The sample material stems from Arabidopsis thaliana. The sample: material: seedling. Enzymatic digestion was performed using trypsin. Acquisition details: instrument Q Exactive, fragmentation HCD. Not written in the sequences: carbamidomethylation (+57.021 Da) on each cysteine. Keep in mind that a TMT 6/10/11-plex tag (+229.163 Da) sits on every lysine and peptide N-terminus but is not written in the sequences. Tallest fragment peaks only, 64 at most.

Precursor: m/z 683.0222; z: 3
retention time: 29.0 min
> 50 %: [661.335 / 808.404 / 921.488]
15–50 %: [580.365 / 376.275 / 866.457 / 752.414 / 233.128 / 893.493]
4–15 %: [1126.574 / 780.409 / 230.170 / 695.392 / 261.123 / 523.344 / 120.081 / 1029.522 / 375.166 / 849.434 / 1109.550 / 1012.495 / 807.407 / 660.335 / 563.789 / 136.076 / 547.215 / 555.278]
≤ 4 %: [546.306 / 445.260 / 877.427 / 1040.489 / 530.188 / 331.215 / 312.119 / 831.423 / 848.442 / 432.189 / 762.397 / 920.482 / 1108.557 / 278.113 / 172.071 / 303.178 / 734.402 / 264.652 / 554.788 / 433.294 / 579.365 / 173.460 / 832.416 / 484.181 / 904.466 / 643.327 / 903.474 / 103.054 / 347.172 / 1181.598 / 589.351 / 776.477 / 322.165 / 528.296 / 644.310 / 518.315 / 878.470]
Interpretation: TNTDFLPYNGDGFK [99%]
Elemental formula: C88[13C]8H141N19[15N]2O28 | Explained intensity: 92% | Bond coverage: 13 of 13 | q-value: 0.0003 | Protein: Oxygen-evolving enhancer protein 2-1, chloroplastic (PSBP1, Q42029) | Position in protein: 91-104 | Taxon: Arabidopsis thaliana | Residues whose order the peaks leave open: none
Identified fragments: 661.34 -> b4; 808.40 -> b5; 921.49 -> b6; 580.37 -> y3; 376.28 -> y1; 866.46 -> y6; 752.41 -> y5; 233.13 -> int. PY-CO; 893.49 -> a6; 1126.57 -> y8; 780.41 -> a5; 230.17 -> tag ion; 695.39 -> y4; 261.12 -> int. PY; 523.34 -> y2; 120.08 -> imm(F); 1029.52 -> y7; 375.17 -> int. PYN; 849.43 -> y6-NH3; 1109.55 -> y8-NH3; 1012.50 -> y7-NH3; 563.79 -> y8^2; 136.08 -> imm(Y); 547.22 -> int. PYNGD; 555.28 -> y8-NH3^2; 546.31 -> b3; 445.26 -> b2; 331.22 -> b1; 848.44 -> y6-H2O; 432.19 -> int. PYNG; 1108.56 -> y8-H2O; 278.11 -> int. YN; 172.07 -> int. NG; 734.40 -> y5-H2O; 554.79 -> y8-H2O^2; 904.47 -> b6-NH3; 643.33 -> b4-H2O; 903.47 -> b6-H2O; 1181.60 -> b8; 528.30 -> b3-H2O; 644.31 -> b4-NH3; 518.32 -> a3